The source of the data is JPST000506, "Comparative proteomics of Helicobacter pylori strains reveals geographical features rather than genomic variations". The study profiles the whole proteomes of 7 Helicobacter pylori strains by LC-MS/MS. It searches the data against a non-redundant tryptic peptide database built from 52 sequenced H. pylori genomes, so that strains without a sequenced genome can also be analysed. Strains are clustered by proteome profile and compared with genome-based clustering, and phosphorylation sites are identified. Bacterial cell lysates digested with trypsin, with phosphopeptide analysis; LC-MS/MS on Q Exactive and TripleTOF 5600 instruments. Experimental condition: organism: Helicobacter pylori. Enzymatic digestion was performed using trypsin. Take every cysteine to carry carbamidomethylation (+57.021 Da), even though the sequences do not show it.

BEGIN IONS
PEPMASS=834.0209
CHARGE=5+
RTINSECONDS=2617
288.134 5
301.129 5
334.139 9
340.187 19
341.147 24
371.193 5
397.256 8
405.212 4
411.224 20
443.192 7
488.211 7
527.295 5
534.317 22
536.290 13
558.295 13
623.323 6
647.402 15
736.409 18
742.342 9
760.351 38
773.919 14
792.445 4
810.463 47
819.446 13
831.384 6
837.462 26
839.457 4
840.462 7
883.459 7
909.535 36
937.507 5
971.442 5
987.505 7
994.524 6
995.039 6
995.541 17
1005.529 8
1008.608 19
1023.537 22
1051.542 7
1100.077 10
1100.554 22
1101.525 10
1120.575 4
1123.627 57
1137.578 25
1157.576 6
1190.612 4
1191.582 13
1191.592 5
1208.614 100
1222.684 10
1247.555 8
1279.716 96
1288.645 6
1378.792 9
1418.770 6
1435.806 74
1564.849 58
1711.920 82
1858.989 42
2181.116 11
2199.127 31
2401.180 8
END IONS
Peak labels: {"397.256": "y3", "534.317": "y4", "647.402": "y5", "810.463": "y6", "909.535": "y7", "1008.608": "y8", "1123.627": "y9", "1222.684": "y10", "1279.716": "y11", "1378.792": "y12", "1435.806": "y13", "1564.849": "y14", "1711.920": "y15", "1858.989": "y16", "994.524": "y17^2", "1051.542": "y18^2", "2199.127": "y19", "1100.077": "y19^2", "1157.576": "y20^2", "2401.180": "y21", "536.290": "b4", "623.323": "b5", "736.409": "b6", "837.462": "b7", "1023.537": "b8", "1137.578": "b9", "1208.614": "b10", "1418.770": "b12", "883.459": "b15^2", "773.919": "y14-H2O^2", "2181.116": "y19-H2O", "819.446": "b7-H2O", "1005.529": "b8-H2O", "1190.612": "b10-H2O", "1191.582": "b10-NH3", "1288.645": "b11-NH3", "995.541": "a8", "288.134": "int. TW", "301.129": "int. WN", "334.139": "int. FEG", "340.187": "int. PIE", "341.147": "int. PNE", "371.193": "int. VGVD", "411.224": "int. APIE", "527.295": "int. YLHL", "558.295": "int. PIEAF"}
Leading candidate: KYMLSLTWNAPIEAFSDPNEFFEGVGVDVVYLHLHK
Posterior probability: 99%
Elemental formula: C196H285N45O54S; Theoretical neutral mass: 4165.0659 Da; Bond coverage: 27 of 35; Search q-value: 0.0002; Protein's organism: Helicobacter pylori; Observed mass: 4165.068 Da; Stretches of unproven order: K1-L4, P11-I12, E13-F15, L34-K36